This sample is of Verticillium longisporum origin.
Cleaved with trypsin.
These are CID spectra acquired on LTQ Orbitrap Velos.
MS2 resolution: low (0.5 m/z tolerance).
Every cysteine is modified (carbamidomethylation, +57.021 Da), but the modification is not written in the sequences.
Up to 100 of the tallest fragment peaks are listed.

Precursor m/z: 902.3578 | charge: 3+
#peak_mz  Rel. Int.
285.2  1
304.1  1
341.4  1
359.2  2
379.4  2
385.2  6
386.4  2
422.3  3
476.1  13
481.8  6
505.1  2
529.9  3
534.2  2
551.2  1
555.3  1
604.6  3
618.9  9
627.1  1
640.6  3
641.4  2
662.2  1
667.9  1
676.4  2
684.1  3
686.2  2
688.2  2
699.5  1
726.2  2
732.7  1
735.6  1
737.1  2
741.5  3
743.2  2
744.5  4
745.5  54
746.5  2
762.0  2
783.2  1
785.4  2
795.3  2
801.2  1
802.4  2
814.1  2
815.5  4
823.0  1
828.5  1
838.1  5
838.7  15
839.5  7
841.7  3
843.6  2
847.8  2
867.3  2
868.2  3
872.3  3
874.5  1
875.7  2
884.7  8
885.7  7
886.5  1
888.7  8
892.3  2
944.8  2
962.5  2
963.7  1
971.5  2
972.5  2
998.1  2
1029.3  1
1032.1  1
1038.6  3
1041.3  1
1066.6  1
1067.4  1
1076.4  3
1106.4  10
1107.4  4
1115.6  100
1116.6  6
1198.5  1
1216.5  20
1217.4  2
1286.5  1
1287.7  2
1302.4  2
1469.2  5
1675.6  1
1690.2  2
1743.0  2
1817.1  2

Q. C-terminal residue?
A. Arginine, symbol R.

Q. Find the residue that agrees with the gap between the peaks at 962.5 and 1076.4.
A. The distance between the peaks is 113.9, which fits the residue mass of asparagine (N), 114.0.

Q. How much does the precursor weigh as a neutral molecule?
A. The value is 2704.052 Da, the product of (m/z − 1.00728) and 3.

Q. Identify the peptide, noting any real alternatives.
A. DTCVPGGGGGGDGEPGVCNPTCANDER (high, 99%)

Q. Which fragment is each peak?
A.
476.1: b(4)
481.8: y(8)++
618.9: y(10)++
745.5: y(13)++
815.5: b(18)++
838.7: y(15)++
872.3: b(19)++
962.5: y(8)
971.5: b(21)++
1038.6: y(21)++
1076.4: y(9)
1106.4: y(23)-H2O++
1115.6: y(23)++
1216.5: b(14)
1217.4: b(14) iso1

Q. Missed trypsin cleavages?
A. Zero missed sites.